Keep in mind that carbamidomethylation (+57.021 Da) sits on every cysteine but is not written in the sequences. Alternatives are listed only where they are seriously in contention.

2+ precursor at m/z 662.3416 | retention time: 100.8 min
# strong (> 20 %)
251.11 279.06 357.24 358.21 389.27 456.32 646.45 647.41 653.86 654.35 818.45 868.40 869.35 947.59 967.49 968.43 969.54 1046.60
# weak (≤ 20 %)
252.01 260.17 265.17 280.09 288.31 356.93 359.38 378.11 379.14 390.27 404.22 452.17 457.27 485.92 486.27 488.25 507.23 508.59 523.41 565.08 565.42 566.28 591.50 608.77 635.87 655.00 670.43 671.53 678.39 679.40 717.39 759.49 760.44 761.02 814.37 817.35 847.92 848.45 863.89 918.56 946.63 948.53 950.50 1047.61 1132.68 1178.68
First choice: DYVEFDVVPLK
How sure: very strong, 99%
Other candidates: nothing close
Modified residues: none | Mass error: -5.4 ppm | Explained intensity: 30% | Protein: Uncharacterized protein (AB1Y20_015497, A0AB34JXC7) | Residues: 234-244 | Measured neutral mass: 1322.669 Da | Order not shown by the fragments: D1-Y2, D6-V7, L10-K11
Identified fragments: [(260.17, "y2 +LK"), (357.24, "y3 +P"), (456.32, "y4 +V"), (670.43, "y6 +DV"), (817.35, "y7 +F"), (946.63, "y8 +E"), (523.41, "y9++ +V"), (279.06, "b2 +DY"), (378.11, "b3 +V"), (507.23, "b4 +E"), (654.35, "b5 +F"), (868.40, "b7 +DV"), (967.49, "b8 +V"), (950.50, "b8-NH3"), (251.11, "a2")]

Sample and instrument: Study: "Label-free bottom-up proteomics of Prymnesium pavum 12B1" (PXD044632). In terms of species, the sample is from Prymnesium parvum. The sample: strain: 12B1; material: lyophilized cell pellet; extract: tryptic peptides (urea/SDS lysate). Peptides were produced with trypsin as the protease. How were the spectra acquired? On Orbitrap Fusion, using CID. MS2 resolution: low (0.5 m/z tolerance).